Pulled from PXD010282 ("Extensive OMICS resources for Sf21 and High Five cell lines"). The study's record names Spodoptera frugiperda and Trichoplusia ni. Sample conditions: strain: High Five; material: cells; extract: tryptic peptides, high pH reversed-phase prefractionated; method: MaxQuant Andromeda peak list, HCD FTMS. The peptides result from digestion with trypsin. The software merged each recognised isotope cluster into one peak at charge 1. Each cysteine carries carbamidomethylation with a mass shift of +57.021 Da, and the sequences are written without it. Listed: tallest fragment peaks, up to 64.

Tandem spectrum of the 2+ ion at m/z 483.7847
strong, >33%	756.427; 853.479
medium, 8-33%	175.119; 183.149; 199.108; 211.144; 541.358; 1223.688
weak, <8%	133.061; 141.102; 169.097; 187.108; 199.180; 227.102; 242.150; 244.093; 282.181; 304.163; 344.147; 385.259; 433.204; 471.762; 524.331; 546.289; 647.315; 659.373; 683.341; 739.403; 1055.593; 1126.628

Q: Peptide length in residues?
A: Residue count: 8.

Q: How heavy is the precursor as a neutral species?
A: (m/z − 1.00728) × 2 = 965.555 Da.

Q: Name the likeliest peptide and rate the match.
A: LPPLIEER - 99%

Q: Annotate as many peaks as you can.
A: 175.12: y1 | 183.15: a2 | 211.14: b2 | 304.16: y2 | 433.20: y3 | 546.29: y4 | 659.37: y5 | 739.40: y6-NH3 | 756.43: y6 | 853.48: y7